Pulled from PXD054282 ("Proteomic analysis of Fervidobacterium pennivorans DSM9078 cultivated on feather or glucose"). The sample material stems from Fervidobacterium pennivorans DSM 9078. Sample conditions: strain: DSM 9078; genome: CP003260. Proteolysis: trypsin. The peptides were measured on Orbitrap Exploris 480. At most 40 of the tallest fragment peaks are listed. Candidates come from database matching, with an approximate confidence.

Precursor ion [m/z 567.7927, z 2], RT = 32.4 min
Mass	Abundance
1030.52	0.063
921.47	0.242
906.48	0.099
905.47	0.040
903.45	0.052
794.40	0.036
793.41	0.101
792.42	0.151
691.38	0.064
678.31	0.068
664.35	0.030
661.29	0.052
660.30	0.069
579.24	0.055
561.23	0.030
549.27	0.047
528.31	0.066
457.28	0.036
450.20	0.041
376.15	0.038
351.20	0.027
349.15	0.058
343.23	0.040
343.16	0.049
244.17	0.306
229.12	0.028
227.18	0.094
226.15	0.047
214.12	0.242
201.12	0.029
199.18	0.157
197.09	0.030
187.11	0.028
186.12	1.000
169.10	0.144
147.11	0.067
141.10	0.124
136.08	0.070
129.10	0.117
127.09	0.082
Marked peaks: 129.10 is y1-H2O; 136.08 is imm. Y; 147.11 is y1; 186.12 is a2; 197.09 is b2-NH3; 201.12 is int VE-CO; 214.12 is b2; 226.15 is y2-H2O; 229.12 is int VE; 244.17 is y2; 343.16 is b3; 343.23 is y3; 349.15 is int YAN; 450.20 is int TYAN; 457.28 is y4; 528.31 is y5; 660.30 is b6-H2O; 678.31 is b6; 691.38 is y6; 792.42 is y7; 903.45 is y8-H2O; 921.47 is y8
Peptide: NVETYANVPK
ID confidence: firm, 99%
Chemical formula: C50H79N13O17; Share of listed intensity explained: 70%; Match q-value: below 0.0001; Protein match: NADH:ubiquinone oxidoreductase, NADH-binding (51 kD) subunit (Ferpe_0861, H9UBT2); Precursor neutral mass: 1133.571 Da